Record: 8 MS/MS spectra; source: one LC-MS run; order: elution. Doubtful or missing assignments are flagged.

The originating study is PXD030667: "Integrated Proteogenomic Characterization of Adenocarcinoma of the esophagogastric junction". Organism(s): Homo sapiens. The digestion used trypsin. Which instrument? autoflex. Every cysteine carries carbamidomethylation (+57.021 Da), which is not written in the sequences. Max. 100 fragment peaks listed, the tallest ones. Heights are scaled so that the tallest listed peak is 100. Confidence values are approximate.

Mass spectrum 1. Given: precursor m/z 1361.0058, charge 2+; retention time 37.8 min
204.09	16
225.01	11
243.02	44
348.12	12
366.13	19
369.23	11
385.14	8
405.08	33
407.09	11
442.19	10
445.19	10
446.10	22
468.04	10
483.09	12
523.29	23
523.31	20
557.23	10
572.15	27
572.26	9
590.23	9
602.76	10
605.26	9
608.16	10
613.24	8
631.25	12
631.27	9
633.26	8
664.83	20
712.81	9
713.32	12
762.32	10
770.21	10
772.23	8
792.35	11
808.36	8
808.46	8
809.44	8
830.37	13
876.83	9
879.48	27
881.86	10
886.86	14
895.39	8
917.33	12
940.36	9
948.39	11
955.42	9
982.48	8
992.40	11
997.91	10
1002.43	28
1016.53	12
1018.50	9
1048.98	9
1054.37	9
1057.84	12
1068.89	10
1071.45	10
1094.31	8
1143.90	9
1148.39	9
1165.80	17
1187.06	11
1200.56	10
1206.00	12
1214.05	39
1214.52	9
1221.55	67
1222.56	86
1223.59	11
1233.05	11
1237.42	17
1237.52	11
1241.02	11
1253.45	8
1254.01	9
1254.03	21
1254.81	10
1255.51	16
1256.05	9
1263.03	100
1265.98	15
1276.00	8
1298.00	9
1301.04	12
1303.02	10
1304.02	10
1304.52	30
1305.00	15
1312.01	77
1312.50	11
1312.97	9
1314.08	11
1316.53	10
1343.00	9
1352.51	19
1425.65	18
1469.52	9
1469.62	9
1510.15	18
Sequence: DTDALDLEES(+79.97)SS(+79.97)S(+79.97)DHAERPPGPR
Match probability: 25%
Also possible: DTDALDLEESS(+79.97)S(+79.97)S(+79.97)DHAERPPGPR (20%); DTDALDLEES(+79.97)S(+79.97)SS(+79.97)DHAERPPGPR (20%); DTDALDLEES(+79.97)S(+79.97)S(+79.97)SDHAERPPGPR (15%)
Annotation, assuming the first:
| m/z | ion |
|---|---|
| 385.14 | b4-H2O+ |
| 523.29 | y5+ |
| 613.24 | b6-H2O+ |
| 631.25 | b6+ |
| 808.46 | y7+ |
| 879.48 | y8+ |
| 940.36 | y16-H3PO4++ |
| 1002.43 | b9+ |
| 1016.53 | y9+ |
| 1071.45 | b10-H3PO4+ |
| 1148.39 | b19++ |
| 1200.56 | y11-H3PO4+ |
| 1312.01 | precursor-H3PO4++ |
| 1352.51 | precursor-NH3++ |

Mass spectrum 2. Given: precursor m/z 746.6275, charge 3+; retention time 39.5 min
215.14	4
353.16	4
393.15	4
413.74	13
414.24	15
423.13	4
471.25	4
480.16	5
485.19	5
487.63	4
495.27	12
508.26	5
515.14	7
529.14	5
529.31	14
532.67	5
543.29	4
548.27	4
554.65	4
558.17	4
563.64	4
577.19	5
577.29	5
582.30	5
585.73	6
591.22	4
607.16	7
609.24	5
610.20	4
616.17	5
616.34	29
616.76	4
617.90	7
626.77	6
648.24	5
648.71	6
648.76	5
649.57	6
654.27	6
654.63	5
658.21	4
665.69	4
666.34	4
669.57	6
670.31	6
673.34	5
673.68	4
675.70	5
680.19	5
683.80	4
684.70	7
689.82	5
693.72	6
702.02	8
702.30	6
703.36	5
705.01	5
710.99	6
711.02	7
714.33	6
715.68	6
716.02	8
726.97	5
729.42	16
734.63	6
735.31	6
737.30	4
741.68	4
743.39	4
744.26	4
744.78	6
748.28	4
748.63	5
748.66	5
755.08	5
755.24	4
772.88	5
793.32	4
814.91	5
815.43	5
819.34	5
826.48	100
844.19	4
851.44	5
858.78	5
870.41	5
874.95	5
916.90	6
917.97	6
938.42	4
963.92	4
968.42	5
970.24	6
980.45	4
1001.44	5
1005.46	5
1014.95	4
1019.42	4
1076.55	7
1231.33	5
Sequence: S(+79.97)RSS(+79.97)S(+79.97)VGSSSSYPISPAVSR
Match probability: 20%
Also possible: S(+79.97)RS(+79.97)SS(+79.97)VGSSSSYPISPAVSR (20%); SRS(+79.97)S(+79.97)S(+79.97)VGSSSSYPISPAVSR (20%)
Annotation, assuming the first:
| m/z | ion |
|---|---|
| 413.74 | y8++ |
| 414.24 | y4-H2O+ |
| 480.16 | b4-H3PO4+ |
| 495.27 | y9++ |
| 529.14 | b9-H2O++ |
| 529.31 | y5+ |
| 532.67 | b10-H3PO4++ |
| 582.30 | y11++ |
| 616.17 | b11-H2O++ |
| 616.34 | y6+ |
| 729.42 | y7+ |
| 755.24 | b13++ |
| 826.48 | y8+ |
| 844.19 | b6+ |
| 970.24 | b8-H2O+ |
| 1076.55 | y10+ |
| 1231.33 | b11-H2O+ |

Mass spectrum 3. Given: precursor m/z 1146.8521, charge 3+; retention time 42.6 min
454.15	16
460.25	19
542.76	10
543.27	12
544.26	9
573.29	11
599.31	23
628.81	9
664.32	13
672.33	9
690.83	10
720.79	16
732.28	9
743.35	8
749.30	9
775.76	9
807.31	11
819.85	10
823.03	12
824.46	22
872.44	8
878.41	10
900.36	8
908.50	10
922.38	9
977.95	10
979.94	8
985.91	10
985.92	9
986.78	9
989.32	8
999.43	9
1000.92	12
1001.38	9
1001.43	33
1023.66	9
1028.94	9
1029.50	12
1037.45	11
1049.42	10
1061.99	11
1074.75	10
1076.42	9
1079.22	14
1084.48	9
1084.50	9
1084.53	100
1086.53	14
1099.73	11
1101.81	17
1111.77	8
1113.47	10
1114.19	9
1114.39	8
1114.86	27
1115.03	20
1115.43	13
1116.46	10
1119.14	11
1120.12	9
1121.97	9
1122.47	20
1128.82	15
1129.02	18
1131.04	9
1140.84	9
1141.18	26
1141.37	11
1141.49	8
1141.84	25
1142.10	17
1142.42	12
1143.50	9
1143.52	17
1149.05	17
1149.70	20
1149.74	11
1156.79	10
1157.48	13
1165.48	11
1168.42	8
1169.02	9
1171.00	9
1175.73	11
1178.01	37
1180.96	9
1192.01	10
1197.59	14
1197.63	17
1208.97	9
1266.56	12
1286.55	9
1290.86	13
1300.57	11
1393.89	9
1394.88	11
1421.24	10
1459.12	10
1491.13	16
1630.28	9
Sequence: TLENKEEGS(+79.97)LSDTEADAVSGQLPDPTTNPSAGK
Match probability: 15%
Also possible: TLENKEEGSLS(+79.97)DTEADAVSGQLPDPTTNPSAGK (15%); T(+79.97)LENKEEGSLSDTEADAVSGQLPDPTTNPSAGK (15%); TLENKEEGSLSDTEADAVS(+79.97)GQLPDPTTNPSAGK (10%)
Annotation, assuming the first:
| m/z | ion |
|---|---|
| 542.76 | y11++ |
| 543.27 | y11++ 13C |
| 573.29 | y6+ |
| 599.31 | y12++ |
| 872.44 | y9+ |
| 900.36 | b16++ |
| 977.95 | y20++ |
| 979.94 | b19-H3PO4++ |
| 1028.94 | b19++ |
| 1084.53 | y11+ |
| 1114.19 | precursor-H3PO4+++ |
| 1129.02 | b22-H3PO4++ |
| 1140.84 | precursor-H2O+++ |
| 1141.18 | precursor-NH3+++ |
| 1169.02 | b22-H2O++ |
| 1178.01 | b22++ |
| 1197.63 | y12+ |

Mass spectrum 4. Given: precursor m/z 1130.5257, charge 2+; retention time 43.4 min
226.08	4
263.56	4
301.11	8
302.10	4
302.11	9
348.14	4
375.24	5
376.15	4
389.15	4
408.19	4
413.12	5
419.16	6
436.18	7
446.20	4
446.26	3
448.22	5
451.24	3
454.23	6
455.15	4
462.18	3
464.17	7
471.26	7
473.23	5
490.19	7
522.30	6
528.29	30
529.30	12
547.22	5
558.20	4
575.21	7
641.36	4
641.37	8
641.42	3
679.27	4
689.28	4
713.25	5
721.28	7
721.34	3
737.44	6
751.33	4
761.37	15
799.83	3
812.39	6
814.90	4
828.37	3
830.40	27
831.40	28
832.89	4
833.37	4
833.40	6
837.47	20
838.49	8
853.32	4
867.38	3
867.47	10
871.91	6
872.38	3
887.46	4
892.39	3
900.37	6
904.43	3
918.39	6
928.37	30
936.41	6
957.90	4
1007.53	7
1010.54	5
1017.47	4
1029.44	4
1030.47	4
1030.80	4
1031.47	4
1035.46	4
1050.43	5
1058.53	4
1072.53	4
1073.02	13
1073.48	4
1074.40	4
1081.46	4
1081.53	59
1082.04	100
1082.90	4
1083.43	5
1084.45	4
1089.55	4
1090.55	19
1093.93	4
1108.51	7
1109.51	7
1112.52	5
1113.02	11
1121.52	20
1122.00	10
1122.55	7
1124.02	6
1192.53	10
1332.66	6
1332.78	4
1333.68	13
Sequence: ISTSESRS(+79.97)PPEGDTTLFLSR
Match probability: 80%
Annotation:
| m/z | ion |
|---|---|
| 375.24 | y3+ |
| 522.30 | y4+ |
| 761.37 | b7+ |
| 828.37 | y14++ |
| 830.40 | b8-H3PO4+ |
| 831.40 | b8-H3PO4+ 13C |
| 837.47 | y7+ |
| 871.91 | y15++ |
| 900.37 | a8+ |
| 928.37 | b8+ |
| 936.41 | y16++ |
| 1030.47 | y18++ |
| 1081.53 | precursor-H3PO4++ |
| 1082.04 | precursor-H3PO4++ 13C |
| 1121.52 | precursor-H2O++ |
| 1122.00 | precursor-NH3++ |
| 1332.66 | y12+ |

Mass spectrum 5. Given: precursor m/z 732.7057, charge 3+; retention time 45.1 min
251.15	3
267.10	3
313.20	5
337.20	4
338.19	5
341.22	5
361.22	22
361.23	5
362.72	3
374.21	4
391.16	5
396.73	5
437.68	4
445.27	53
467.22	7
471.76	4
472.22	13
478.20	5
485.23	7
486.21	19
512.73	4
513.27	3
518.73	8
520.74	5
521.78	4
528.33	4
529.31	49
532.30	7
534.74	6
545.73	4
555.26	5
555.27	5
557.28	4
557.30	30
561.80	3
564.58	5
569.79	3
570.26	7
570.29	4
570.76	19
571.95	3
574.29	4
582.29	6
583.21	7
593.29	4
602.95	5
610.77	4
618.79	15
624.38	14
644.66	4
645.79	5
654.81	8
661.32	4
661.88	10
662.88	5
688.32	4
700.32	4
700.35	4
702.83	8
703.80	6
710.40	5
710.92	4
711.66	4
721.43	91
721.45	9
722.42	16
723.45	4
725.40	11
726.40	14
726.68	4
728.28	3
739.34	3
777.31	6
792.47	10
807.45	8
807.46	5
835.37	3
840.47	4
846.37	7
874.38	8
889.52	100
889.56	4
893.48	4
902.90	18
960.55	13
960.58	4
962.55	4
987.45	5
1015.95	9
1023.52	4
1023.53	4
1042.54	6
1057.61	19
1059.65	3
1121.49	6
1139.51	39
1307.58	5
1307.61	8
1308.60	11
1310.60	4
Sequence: S(+79.97)LNSTPPPPPAPAPAPPPALAR
Match probability: 35%
Also possible: SLNST(+79.97)PPPPPAPAPAPPPALAR (30%); SLNS(+79.97)TPPPPPAPAPAPPPALAR (20%)
Taxon: Homo sapiens
Annotation, assuming the first:
| m/z | ion |
|---|---|
| 361.22 | y7++ |
| 445.27 | y9++ |
| 485.23 | b5-H3PO4+ |
| 529.31 | y11++ |
| 557.30 | internal-PPPPPA |
| 582.29 | b6-H3PO4+ |
| 583.21 | b5+ |
| 624.38 | y6+ |
| 661.88 | y14++ |
| 710.40 | y15++ |
| 721.43 | y7+ |
| 777.31 | b7+ |
| 792.47 | y8+ |
| 807.46 | y17++ |
| 874.38 | b8+ |
| 889.52 | y9+ |
| 960.55 | y10+ |
| 1057.61 | y11+ |
| 1121.49 | b11-H2O+ |
| 1139.51 | b11+ |
| 1307.61 | b13+ |

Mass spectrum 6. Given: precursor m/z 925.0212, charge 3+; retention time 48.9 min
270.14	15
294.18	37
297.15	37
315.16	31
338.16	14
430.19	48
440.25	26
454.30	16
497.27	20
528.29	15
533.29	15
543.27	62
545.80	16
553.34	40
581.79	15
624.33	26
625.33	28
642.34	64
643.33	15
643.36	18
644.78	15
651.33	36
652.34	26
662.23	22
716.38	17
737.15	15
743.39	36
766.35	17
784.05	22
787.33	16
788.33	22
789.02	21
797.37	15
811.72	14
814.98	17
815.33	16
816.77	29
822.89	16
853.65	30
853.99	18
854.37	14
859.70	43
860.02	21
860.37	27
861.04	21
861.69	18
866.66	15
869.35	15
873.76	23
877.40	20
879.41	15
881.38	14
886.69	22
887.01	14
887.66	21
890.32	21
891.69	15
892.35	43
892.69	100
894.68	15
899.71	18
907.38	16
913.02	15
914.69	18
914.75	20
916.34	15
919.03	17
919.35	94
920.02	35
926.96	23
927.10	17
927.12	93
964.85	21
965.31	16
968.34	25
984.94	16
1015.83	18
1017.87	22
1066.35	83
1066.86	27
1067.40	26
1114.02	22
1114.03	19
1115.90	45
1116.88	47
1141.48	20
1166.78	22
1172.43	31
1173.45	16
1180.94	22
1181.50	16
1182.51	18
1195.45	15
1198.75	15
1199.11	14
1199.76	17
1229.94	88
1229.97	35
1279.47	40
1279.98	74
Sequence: NTVDLVTTCHIHS(+79.97)S(+79.97)S(+79.97)DDEIDFK
Match probability: 85%
Taxon: Homo sapiens
Annotation:
| m/z | ion |
|---|---|
| 294.18 | y2+ |
| 297.15 | b3-H2O+ |
| 315.16 | b3+ |
| 430.19 | b4+ |
| 543.27 | b5+ |
| 624.33 | b6-H2O+ |
| 625.33 | b6-NH3+ |
| 642.34 | b6+ |
| 651.33 | y5+ |
| 743.39 | b7+ |
| 766.35 | y6+ |
| 816.77 | y12++ |
| 881.38 | y7+ |
| 887.01 | y21+++ |
| 892.35 | precursor-H3PO4+++ |
| 892.69 | precursor-H3PO4+++ 13C |
| 916.34 | y14-H3PO4++ |
| 919.03 | precursor-H2O+++ |
| 919.35 | precursor-NH3+++ |
| 965.31 | y14++ |
| 1015.83 | y15++ |
| 1066.35 | y16++ |
| 1115.90 | y17++ |
| 1172.43 | y18++ |
| 1180.94 | y19-H3PO4++ |
| 1229.94 | y19++ |
| 1279.47 | y20++ |
| 1279.98 | y20++ 13C |

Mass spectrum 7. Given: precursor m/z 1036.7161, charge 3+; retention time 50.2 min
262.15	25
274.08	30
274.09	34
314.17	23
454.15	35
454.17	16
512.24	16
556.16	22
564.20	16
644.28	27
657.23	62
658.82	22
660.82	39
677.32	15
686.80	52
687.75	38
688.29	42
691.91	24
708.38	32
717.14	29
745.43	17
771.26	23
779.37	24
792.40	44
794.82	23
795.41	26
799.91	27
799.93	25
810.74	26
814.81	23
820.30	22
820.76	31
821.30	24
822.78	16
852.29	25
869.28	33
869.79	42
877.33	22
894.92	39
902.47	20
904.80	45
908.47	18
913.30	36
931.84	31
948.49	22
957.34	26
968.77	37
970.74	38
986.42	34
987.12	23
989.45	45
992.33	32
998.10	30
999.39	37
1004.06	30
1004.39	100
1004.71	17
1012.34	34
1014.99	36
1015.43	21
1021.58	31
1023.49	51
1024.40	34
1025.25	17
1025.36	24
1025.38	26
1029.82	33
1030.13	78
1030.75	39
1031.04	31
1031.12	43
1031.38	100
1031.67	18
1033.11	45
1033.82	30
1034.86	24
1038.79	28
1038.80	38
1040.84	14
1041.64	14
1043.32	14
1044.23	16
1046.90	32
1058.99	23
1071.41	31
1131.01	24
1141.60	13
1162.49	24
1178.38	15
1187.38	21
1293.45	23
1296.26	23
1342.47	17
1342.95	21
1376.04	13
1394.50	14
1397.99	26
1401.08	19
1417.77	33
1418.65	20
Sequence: no reliable match

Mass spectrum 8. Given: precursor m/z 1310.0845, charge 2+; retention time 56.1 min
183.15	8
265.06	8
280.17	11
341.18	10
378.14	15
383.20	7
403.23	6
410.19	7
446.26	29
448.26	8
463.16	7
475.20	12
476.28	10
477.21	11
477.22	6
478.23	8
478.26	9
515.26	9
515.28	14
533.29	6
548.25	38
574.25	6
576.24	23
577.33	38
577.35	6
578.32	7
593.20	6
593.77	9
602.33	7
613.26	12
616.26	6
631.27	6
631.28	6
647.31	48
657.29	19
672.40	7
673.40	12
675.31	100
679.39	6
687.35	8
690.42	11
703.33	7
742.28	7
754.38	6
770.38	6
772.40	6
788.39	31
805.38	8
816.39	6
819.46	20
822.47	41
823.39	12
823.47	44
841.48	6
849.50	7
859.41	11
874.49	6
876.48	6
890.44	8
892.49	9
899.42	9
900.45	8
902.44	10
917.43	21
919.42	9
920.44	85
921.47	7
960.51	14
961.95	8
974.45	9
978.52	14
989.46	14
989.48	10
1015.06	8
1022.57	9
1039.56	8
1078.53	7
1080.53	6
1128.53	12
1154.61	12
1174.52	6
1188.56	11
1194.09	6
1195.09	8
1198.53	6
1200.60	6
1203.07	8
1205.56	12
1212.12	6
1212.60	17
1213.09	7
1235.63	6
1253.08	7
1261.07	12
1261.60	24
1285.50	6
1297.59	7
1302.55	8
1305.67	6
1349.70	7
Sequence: T(+79.97)PSPLVLEGTIEQSS(+79.97)PPLS(+79.97)PTTK
Match probability: 85%
Also possible: TPS(+79.97)PLVLEGTIEQSS(+79.97)PPLS(+79.97)PTTK (10%)
Taxon: Homo sapiens
Annotation, assuming the first:
| m/z | ion |
|---|---|
| 265.06 | internal-S(+79.97)P |
| 378.14 | internal-PLS(+79.97) |
| 446.26 | y4+ |
| 463.16 | b4+ |
| 475.20 | internal-S(+79.97)PPL |
| 515.28 | y5-H3PO4+ |
| 548.25 | a5+ |
| 576.24 | b5+ |
| 577.33 | b6-H3PO4+ |
| 613.26 | y5+ |
| 647.31 | a6+ |
| 657.29 | b6-H2O+ |
| 675.31 | b6+ |
| 690.42 | b7-H3PO4+ |
| 770.38 | b7-H2O+ |
| 788.39 | b7+ |
| 805.38 | y7-H2O+ |
| 819.46 | b8-H3PO4+ |
| 822.47 | y8-H3PO4+ |
| 823.39 | y7+ |
| 876.48 | b9-H3PO4+ |
| 899.42 | b8-H2O+ |
| 902.44 | y8-H2O+ |
| 917.43 | b8+ |
| 920.44 | y8+ |
| 974.45 | b9+ |
| 989.46 | y9-H3PO4+ |
| 1078.53 | y20-H3PO4++ |
| 1285.50 | y11-NH3+ |